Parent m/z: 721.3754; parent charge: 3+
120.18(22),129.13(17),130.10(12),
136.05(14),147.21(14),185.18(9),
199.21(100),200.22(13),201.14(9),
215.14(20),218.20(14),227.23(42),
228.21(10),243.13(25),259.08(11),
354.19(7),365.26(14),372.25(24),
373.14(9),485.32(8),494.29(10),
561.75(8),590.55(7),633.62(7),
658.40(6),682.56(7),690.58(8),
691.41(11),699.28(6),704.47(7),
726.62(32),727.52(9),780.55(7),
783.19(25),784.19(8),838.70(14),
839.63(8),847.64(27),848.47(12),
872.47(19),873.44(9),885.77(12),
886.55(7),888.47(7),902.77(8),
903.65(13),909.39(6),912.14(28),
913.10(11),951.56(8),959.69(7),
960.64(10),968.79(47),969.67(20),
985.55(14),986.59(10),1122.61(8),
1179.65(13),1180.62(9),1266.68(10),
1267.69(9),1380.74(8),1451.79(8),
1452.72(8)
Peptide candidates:
  LILEEIANSGHLNTYEFAK, 0.99
PTMs: none; Elemental formula: C98H152N24O31; Theoretical neutral mass: 2161.1055 Da; Precursor error: -0.5 ppm; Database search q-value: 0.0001; Observed mass: 2161.104 Da; Order not shown by the fragments: N13-Y15
Assignments: imm(F) 120.18, y_1-H2O 129.13, imm(Y) 136.05, y_1 147.21, a_2 199.21, y_2 218.20, b_2 227.23, y_3 365.26, y_4 494.29, y_9++ 561.75, y_10++ 590.55, y_13++ 726.62, y_14++ 783.19, y_15++ 847.64, y_7 872.47, y_7 13C 873.44, y_16++ 912.14, y_17-H2O++ 959.69, y_17++ 968.79, y_8 985.55, y_8 13C 986.59, y_9 1122.61, y_10 1179.65, y_10 13C 1180.62, y_11 1266.68, y_11 13C 1267.69, y_12 1380.74, y_13 1451.79, y_13 13C 1452.72

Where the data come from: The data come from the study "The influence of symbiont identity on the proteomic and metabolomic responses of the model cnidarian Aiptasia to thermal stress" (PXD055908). Sample: Exaiptasia diaphana. Sample details: material: host tissue fraction (symbionts removed). Digestion was done with trypsin. Instrument: Orbitrap Fusion Lumos, HCD. Expect fragment mass errors of up to 0.5 m/z.